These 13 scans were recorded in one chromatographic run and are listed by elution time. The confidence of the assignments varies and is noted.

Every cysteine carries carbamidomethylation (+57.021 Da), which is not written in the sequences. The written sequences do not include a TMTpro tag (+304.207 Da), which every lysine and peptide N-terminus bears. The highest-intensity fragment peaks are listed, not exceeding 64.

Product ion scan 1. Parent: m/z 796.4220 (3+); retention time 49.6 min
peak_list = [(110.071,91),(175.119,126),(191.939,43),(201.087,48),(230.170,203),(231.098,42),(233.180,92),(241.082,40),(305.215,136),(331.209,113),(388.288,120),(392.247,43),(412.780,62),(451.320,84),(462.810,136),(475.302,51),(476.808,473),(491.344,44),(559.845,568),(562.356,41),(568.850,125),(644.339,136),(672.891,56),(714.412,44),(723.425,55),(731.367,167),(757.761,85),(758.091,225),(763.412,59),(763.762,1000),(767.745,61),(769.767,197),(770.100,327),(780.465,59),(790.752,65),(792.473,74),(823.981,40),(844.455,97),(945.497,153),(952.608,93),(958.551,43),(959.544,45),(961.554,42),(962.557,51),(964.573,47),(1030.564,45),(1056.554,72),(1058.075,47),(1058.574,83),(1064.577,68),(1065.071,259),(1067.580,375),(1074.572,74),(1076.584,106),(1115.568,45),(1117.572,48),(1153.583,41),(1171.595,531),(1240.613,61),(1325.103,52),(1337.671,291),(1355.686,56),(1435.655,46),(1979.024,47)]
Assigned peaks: {"175.119": "y1", "331.209": "y3", "644.339": "y6", "731.367": "y7", "844.455": "y8", "945.497": "y9", "1171.595": "y11", "1435.655": "y13", "392.247": "b1", "412.780": "b2++", "952.608": "b3", "476.808": "b3++", "1153.583": "y11-H2O", "1240.613": "y12-H3PO4", "1337.671": "y13-H3PO4", "559.845": "b5-H3PO4++", "672.891": "b7-H3PO4++", "723.425": "b8-H3PO4++", "1058.075": "b15-H3PO4++", "763.762": "precursor-H3PO4+++", "790.752": "precursor-NH3+++", "231.098": "int(ET)", "305.215": "intact tag", "1058.574": "b15-H3PO4++ 13C"}
Suggested sequence: SKQPS(+79.97)PETISPSEGVR [firm]

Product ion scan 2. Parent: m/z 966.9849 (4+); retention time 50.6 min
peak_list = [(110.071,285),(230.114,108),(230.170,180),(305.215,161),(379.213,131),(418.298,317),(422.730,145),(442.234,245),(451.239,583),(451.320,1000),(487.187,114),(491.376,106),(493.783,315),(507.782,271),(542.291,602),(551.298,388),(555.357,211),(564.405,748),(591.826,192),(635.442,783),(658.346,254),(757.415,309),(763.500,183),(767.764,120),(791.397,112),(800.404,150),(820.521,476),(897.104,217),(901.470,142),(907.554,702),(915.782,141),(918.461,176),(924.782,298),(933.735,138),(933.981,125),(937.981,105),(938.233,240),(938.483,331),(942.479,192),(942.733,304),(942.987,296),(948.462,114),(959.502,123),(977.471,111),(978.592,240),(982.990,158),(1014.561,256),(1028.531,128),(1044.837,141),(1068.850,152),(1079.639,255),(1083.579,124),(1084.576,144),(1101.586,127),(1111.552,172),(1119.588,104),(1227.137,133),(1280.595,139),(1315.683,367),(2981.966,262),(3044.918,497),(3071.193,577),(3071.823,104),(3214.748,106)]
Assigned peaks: {"451.320": "y1", "564.405": "y2", "635.442": "y3", "763.500": "y4", "820.521": "y5", "907.554": "y6", "978.592": "y7", "1079.639": "y8", "959.502": "y15++", "1084.576": "y17++", "418.298": "b1", "555.357": "b2", "757.415": "b4", "379.213": "b4++", "422.730": "b5++", "901.470": "b6", "451.239": "b6++", "1014.561": "b7", "507.782": "b7++", "1101.586": "b8", "551.298": "b8++", "1315.683": "b10", "658.346": "b10++", "442.234": "b6-H2O++", "1083.579": "b8-H2O", "542.291": "b8-H2O++", "591.826": "b9-H2O++", "800.404": "b13-H3PO4++", "982.990": "b16-H3PO4++", "942.479": "precursor-H3PO4++++", "230.114": "int(QT)", "110.071": "imm H", "305.215": "intact tag", "942.733": "precursor-H3PO4++++ 13C", "942.987": "precursor-H3PO4++++ 13C2"}
Suggested sequence: LHSDSGISVDSQS(+79.97)LHDQQTHTQTASGQALK [fair] / LHSDSGISVDS(+79.97)QSLHDQQTHTQTASGQALK [speculative]
The fragments leave the site open.

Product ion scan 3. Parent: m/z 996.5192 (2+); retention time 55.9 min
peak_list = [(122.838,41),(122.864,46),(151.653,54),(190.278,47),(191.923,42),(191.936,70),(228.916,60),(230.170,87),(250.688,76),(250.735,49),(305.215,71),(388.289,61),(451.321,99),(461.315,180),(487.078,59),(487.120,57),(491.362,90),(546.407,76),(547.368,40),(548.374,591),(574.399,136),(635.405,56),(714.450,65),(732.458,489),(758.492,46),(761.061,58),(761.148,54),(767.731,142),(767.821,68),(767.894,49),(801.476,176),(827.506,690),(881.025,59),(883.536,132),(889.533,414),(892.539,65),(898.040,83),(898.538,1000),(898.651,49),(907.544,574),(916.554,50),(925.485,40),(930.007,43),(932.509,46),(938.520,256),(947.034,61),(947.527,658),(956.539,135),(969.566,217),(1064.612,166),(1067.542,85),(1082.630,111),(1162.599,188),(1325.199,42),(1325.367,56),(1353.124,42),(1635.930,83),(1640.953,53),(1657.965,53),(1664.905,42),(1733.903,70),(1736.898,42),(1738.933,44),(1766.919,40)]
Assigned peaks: {"451.321": "y1", "548.374": "y2", "635.405": "y3", "732.458": "y4", "1067.542": "y7", "461.315": "b1", "574.399": "b2", "758.492": "b4", "925.485": "b5", "714.450": "y4-H2O", "801.476": "y5-H3PO4", "969.566": "y7-H3PO4", "827.506": "b5-H3PO4", "1162.599": "b8-H3PO4", "546.407": "a2", "947.527": "precursor-H3PO4++", "305.215": "intact tag"}
Suggested sequence: RLPSS(+79.97)PAS(+79.97)PSPK [good]

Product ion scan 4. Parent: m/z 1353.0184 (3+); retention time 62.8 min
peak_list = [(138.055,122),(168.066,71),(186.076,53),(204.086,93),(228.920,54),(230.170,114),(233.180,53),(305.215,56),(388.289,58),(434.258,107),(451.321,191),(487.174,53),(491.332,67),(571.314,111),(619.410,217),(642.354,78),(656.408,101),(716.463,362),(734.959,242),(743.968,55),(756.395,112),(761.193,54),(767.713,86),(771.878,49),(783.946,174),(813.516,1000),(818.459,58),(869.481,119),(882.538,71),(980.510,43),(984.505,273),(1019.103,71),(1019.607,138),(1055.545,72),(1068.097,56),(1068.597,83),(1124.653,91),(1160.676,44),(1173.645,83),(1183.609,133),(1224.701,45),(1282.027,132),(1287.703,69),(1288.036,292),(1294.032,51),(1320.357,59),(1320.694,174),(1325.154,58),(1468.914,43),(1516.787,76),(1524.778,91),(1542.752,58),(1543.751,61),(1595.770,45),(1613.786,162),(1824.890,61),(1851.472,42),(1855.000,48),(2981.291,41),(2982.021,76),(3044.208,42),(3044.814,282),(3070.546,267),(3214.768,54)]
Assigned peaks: {"451.321": "y1", "619.410": "y3", "716.463": "y4", "813.516": "y5", "980.510": "y6", "783.946": "y9++", "434.258": "b1", "571.314": "b2", "642.354": "b3", "756.395": "b4", "869.481": "b5", "984.505": "b6", "1055.545": "b7", "1183.609": "b8", "1542.752": "b12", "771.878": "b12++", "1613.786": "b13", "1824.890": "b15", "882.538": "y6-H3PO4", "1468.914": "y9-H3PO4", "734.959": "y9-H3PO4++", "818.459": "y10-H3PO4++", "1068.097": "y15-H3PO4++", "1173.645": "y17-H3PO4++", "1595.770": "b13-H2O", "1320.357": "precursor-H3PO4+++", "305.215": "intact tag", "1068.597": "y15-H3PO4++ 13C", "1320.694": "precursor-H3PO4+++ 13C", "1543.751": "b12 13C"}
Suggested sequence: EHANIDAQSGSQAPNPSTTIS(+79.97)PGKS(+79.97)PPPAK [good]

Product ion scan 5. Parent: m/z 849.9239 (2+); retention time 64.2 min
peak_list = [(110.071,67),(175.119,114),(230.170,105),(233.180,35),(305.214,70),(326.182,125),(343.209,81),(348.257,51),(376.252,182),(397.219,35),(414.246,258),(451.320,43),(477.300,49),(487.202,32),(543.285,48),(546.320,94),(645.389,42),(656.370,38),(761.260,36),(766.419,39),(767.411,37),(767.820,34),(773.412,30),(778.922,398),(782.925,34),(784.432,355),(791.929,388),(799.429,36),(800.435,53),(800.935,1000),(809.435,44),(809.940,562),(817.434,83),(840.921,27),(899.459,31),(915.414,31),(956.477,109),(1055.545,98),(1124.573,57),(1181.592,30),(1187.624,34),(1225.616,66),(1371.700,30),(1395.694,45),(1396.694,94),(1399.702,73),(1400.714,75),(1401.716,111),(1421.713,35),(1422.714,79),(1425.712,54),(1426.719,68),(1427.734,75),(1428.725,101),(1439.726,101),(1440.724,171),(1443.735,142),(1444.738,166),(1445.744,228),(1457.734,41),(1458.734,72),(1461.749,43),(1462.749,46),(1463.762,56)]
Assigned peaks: {"175.119": "y1", "343.209": "y3", "414.246": "y4", "543.285": "y5", "656.370": "y6", "784.432": "y7", "899.459": "y8", "956.477": "y9", "1055.545": "y10", "376.252": "b1", "477.300": "b2", "915.414": "b6", "326.182": "y3-NH3", "397.219": "y4-NH3", "766.419": "y7-H2O", "767.411": "y7-NH3", "1124.573": "y11-H3PO4", "1225.616": "y12-H3PO4", "546.320": "b3-H3PO4", "645.389": "b4-H3PO4", "817.434": "b6-H3PO4", "1187.624": "b9-H3PO4", "348.257": "a1", "800.935": "precursor-H3PO4++", "840.921": "precursor-H2O++", "305.214": "intact tag"}
Suggested sequence: ATS(+79.97)VGDQLEAPAR [firm]

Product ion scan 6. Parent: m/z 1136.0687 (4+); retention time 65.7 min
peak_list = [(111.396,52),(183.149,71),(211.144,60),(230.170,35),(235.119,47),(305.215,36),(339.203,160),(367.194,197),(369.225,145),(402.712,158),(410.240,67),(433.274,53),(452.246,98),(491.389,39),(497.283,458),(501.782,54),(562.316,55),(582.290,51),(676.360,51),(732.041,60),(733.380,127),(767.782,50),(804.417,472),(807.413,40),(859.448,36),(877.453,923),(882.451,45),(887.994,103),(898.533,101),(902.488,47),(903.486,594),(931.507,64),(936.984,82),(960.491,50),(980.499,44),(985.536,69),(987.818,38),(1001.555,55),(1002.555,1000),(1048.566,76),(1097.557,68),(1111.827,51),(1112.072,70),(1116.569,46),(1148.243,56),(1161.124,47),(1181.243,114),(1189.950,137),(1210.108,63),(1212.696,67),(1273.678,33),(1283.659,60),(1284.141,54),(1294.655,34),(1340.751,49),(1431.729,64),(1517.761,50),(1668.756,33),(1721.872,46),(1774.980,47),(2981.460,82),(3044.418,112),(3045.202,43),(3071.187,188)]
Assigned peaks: {"369.225": "y3", "497.283": "y5", "433.274": "b1", "562.316": "b2", "676.360": "b3", "733.380": "b4", "804.417": "b5", "903.486": "b6", "1002.555": "b7", "1212.696": "b9", "1340.751": "b10", "859.448": "y9-NH3", "960.491": "y10-NH3", "1774.980": "y15-NH3", "887.994": "y15-NH3++", "985.536": "b7-NH3", "183.149": "int(PL-CO)", "211.144": "int(PL)", "235.119": "int(PH)", "339.203": "int(PLQ)", "410.240": "int(PLQA)", "582.290": "int(PLQAGD)", "305.215": "intact tag"}
Suggested sequence: QENGAVVPLQAGDGEEGPAPQPHS(+79.97)PPSTKTPPANGAPPR [good]

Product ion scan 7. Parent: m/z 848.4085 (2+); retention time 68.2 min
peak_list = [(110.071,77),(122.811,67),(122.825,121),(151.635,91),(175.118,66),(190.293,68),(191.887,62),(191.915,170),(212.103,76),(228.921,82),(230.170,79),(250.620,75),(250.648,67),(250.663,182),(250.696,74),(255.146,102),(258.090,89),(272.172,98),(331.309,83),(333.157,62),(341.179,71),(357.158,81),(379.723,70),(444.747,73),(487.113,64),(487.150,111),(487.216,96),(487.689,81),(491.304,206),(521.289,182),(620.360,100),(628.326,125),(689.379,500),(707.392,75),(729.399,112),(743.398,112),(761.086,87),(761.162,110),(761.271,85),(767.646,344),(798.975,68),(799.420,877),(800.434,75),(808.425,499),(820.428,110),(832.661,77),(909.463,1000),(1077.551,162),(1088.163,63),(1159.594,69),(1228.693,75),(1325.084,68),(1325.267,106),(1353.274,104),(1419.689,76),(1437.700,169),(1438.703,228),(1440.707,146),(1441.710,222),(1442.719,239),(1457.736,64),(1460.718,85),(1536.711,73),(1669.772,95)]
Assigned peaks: {"175.118": "y1", "272.172": "y2", "628.326": "y5", "909.463": "y8", "521.289": "b2", "620.360": "b3", "255.146": "y2-NH3", "1077.551": "y10-H3PO4", "689.379": "b4-H3PO4", "799.420": "precursor-H3PO4++", "357.158": "int(PQM)"}
Suggested sequence: TDVS(+79.97)PPSPQMPR [good] / TDVSPPS(+79.97)PQMPR [speculative]
The fragments leave the site open.

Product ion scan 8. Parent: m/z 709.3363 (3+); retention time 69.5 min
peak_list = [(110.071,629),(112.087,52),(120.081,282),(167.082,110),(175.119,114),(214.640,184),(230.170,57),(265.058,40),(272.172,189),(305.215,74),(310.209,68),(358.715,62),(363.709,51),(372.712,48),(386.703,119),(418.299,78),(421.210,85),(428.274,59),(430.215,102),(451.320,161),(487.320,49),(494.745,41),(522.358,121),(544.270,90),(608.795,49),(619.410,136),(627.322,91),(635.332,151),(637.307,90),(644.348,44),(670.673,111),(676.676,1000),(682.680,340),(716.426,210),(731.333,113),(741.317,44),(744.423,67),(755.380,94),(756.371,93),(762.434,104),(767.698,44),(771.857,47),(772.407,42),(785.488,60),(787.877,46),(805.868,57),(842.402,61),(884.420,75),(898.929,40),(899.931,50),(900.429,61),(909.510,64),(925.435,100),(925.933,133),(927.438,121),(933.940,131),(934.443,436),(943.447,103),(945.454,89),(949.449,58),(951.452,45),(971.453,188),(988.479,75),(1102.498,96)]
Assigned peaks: {"175.119": "y1", "272.172": "y2", "428.274": "y3", "214.640": "y3++", "644.348": "y5", "772.407": "y6", "386.703": "y6++", "988.479": "y8", "494.745": "y8++", "418.299": "b1", "627.322": "y5-NH3", "755.380": "y6-NH3", "884.420": "y7-NH3", "971.453": "y8-NH3", "1102.498": "y9-NH3", "805.868": "y14-H3PO4++", "487.320": "b2-H2O", "762.434": "b5-H3PO4", "842.402": "b5-H2O", "676.676": "precursor-H3PO4+++", "112.087": "imm R-NH3", "120.081": "imm F", "305.215": "intact tag"}
Suggested sequence: LSSTS(+79.97)FMSEQSERPR [tentative] / LS(+79.97)STSFMSEQSERPR [tentative] / LSS(+79.97)TSFMSEQSERPR [speculative]
The fragments leave the site open.

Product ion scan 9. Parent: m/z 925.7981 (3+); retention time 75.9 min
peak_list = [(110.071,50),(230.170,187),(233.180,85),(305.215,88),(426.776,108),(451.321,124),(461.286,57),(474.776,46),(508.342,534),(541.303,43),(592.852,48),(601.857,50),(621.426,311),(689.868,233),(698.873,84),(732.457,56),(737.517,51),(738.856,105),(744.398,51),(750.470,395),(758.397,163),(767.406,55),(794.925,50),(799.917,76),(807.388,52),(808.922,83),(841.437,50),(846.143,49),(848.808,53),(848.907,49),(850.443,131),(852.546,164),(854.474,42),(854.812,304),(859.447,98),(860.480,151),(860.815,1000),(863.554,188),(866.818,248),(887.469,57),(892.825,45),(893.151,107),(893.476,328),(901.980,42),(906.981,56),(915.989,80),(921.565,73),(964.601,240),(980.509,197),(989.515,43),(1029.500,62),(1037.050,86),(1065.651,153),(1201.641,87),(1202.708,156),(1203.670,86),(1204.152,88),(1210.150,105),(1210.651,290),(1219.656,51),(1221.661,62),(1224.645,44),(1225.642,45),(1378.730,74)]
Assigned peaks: {"451.321": "y1", "508.342": "y2", "621.426": "y3", "750.470": "y4", "863.554": "y5", "964.601": "y6", "1065.651": "y7", "1202.708": "y8", "601.857": "y8++", "737.517": "b1", "852.546": "b2", "426.776": "b2++", "732.457": "y4-H2O", "592.852": "y8-H2O++", "921.565": "b3-H3PO4", "461.286": "b3-H3PO4++", "541.303": "b4-H3PO4++", "893.151": "precursor-H3PO4+++", "110.071": "imm H", "305.215": "intact tag"}
Suggested sequence: KDS(+79.97)CIS(+79.97)NHTTIEIGK [good]

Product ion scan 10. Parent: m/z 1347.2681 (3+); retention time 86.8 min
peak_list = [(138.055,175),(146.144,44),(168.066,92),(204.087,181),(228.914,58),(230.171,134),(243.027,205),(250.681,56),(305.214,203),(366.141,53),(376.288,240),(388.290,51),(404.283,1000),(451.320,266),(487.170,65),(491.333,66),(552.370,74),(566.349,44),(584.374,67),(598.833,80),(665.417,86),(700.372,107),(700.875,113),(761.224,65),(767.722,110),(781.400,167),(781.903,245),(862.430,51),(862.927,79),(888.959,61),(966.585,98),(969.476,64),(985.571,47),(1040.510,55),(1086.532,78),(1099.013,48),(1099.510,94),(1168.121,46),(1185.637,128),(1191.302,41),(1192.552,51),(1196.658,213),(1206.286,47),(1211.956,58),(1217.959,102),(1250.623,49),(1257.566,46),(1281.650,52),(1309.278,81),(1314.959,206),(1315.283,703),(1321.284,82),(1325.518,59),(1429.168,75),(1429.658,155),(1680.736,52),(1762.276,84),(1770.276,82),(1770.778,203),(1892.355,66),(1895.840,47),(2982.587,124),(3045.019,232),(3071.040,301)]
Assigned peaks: {"451.320": "y1", "566.349": "y2", "665.417": "y3", "1281.650": "y9", "888.959": "y13++", "1099.013": "y16++", "404.283": "b1", "584.374": "b3-H3PO4", "1086.532": "b7-H3PO4", "376.288": "a1", "305.214": "intact tag", "1099.510": "y16++ 13C"}
Suggested sequence: VPT(+79.97)EEEDGSSLEADMECPNQRPTESSDVDK [good]

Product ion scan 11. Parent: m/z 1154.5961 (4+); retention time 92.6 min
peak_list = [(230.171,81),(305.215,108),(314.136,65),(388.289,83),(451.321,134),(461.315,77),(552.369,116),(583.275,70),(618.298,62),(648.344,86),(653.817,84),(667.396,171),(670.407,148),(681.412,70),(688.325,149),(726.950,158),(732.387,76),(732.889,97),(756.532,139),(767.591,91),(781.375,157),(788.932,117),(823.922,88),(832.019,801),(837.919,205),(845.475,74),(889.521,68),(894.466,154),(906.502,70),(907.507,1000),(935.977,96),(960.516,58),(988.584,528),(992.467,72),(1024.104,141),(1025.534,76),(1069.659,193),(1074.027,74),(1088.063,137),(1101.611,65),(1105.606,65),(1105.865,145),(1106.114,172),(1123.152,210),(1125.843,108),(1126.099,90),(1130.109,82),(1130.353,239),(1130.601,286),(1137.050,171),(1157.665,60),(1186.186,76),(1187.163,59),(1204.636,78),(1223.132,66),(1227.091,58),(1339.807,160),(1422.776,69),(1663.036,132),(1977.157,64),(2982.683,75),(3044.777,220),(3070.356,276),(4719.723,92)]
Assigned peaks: {"451.321": "y1", "552.369": "y2", "681.412": "y3", "907.507": "y5", "1339.807": "y6", "670.407": "y6++", "726.950": "y7++", "1663.036": "y9", "832.019": "y9++", "988.584": "y12++", "1024.104": "y13++", "1123.152": "y15++", "461.315": "b1", "618.298": "b8++", "653.817": "b9++", "781.375": "b12++", "837.919": "b13++", "894.466": "b14++", "1074.027": "b17++", "1157.665": "y16-H3PO4++", "667.396": "b3-H3PO4", "992.467": "b6-H2O", "648.344": "b10-H3PO4++", "688.325": "b10-H2O++", "732.387": "b12-H3PO4++", "788.932": "b13-H3PO4++", "845.475": "b14-H3PO4++", "935.977": "b15-H2O++", "960.516": "b16-H3PO4++", "1137.050": "b19-H3PO4++", "1130.109": "precursor-H3PO4++++", "314.136": "int(PTD)", "583.275": "int(PTAPTD)", "756.532": "int(PILK)", "305.215": "intact tag", "732.889": "b12-H3PO4++ 13C", "1130.353": "precursor-H3PO4++++ 13C", "1130.601": "precursor-H3PO4++++ 13C2"}
Suggested sequence: RHS(+79.97)GTSPQASPALLTEEGS(+79.97)PTAPTDPILKPEETK [tentative] / RHSGTS(+79.97)PQASPALLTEEGS(+79.97)PTAPTDPILKPEETK [tentative]
The fragments leave the site open.

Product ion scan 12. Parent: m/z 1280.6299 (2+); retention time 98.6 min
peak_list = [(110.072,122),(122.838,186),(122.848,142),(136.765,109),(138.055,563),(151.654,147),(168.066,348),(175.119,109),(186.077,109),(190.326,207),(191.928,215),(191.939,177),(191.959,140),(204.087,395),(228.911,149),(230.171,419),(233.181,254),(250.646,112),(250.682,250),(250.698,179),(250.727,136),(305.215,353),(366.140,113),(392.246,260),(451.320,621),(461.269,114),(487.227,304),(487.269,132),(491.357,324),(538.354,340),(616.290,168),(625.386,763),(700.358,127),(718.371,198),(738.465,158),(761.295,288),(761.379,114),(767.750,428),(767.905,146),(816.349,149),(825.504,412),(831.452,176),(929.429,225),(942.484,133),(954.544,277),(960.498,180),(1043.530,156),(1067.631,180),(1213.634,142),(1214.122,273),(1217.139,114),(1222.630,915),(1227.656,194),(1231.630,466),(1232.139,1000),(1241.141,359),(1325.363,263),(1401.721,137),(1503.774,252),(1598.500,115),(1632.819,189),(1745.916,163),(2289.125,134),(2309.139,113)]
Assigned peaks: {"451.320": "y1", "538.354": "y2", "625.386": "y3", "738.465": "y4", "825.504": "y5", "954.544": "y6", "1067.631": "y7", "1227.656": "y8", "1401.721": "y10", "392.246": "b1", "816.349": "b4", "929.429": "b5", "461.269": "b2-H3PO4", "718.371": "b4-H3PO4", "831.452": "b5-H3PO4", "960.498": "b6-H3PO4", "1231.630": "precursor-H3PO4++", "305.215": "intact tag", "1232.139": "precursor-H3PO4++ 13C"}
Suggested sequence: SS(+79.97)QEIETSSCLESLSSK [good]

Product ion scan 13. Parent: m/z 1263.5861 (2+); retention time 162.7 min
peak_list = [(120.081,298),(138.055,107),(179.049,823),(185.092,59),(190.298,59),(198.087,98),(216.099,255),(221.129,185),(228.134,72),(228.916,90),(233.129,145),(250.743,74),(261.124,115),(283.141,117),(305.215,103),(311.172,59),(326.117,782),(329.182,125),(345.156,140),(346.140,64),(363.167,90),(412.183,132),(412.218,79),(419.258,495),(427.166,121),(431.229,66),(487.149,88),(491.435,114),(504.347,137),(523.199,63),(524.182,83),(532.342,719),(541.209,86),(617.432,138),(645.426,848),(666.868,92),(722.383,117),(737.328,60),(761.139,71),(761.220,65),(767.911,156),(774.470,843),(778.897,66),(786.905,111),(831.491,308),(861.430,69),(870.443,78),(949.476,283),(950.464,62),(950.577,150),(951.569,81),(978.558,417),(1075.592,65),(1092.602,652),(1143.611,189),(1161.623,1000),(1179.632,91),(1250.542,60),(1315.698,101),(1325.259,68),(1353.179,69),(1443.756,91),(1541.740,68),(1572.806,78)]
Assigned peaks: {"179.049": "y1", "326.117": "y2", "427.166": "y3", "541.209": "y4", "419.258": "b1", "532.342": "b2", "645.426": "b3", "774.470": "b4", "831.491": "b5", "978.558": "b6", "1092.602": "b7", "1541.740": "b11", "523.199": "y4-H2O", "524.182": "y4-NH3", "737.328": "y6-H2O", "1250.542": "y11-NH3", "1161.623": "b8-H3PO4", "1315.698": "b10-H3PO4", "1443.756": "b11-H3PO4", "1572.806": "b12-H3PO4", "504.347": "a2", "617.432": "a3", "198.087": "int(NT-H2O)", "216.099": "int(NT)", "228.134": "int(LN)", "283.141": "int(PGQ)", "311.172": "int(TLN-H2O)", "329.182": "int(TLN)", "345.156": "int(NTF-H2O)", "363.167": "int(NTF)", "412.183": "int(PGQE)", "120.081": "imm F", "305.215": "intact tag"}
Suggested sequence: NLIEGFNS(+79.97)PGQETTLNTFC [firm]

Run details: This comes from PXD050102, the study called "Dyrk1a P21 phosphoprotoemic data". In terms of species, the sample is from Mus musculus. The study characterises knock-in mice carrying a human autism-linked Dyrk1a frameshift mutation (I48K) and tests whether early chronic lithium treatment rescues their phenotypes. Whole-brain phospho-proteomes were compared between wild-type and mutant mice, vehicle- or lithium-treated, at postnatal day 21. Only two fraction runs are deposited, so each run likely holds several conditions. Experimental condition: material: whole brain; time: postnatal day 21; extract: phosphopeptide immunoaffinity enrichment. Proteins were digested with trypsin. Fragmentation by HCD; spectra measured on Orbitrap Fusion.